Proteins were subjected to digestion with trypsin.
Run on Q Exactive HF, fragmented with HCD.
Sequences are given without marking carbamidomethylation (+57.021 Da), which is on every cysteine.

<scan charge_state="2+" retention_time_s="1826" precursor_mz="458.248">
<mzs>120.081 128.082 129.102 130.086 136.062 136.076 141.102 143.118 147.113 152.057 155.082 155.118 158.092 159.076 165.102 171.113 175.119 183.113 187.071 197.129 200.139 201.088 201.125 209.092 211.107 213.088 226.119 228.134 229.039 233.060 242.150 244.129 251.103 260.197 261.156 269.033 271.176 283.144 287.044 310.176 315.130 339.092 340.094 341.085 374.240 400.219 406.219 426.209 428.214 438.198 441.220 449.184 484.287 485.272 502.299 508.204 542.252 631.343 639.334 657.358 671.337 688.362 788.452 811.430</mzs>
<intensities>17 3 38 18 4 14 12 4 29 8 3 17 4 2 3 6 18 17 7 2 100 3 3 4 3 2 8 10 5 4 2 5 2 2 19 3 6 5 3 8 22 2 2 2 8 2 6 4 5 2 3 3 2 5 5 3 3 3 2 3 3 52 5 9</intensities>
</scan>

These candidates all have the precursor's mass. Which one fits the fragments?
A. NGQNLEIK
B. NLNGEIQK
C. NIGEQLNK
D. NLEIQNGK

The answer is C.

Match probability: 0.99
Marked peaks: 147.113: y1, 261.156: y2, 374.240: y3, 502.299: y4, 631.343: y5, 688.362: y6, 228.134: b2, 542.252: b5, 129.102: y1-H2O, 130.086: y1-NH3, 244.129: y2-NH3, 484.287: y4-H2O, 485.272: y4-NH3, 671.337: y6-NH3, 211.107: b2-NH3, 200.139: a2, 143.118: internal IG-CO, 159.076: internal GE-CO, 171.113: internal IG, 187.071: internal GE, 242.150: internal QL, 315.130: internal GEQ, 428.214: internal IGEQ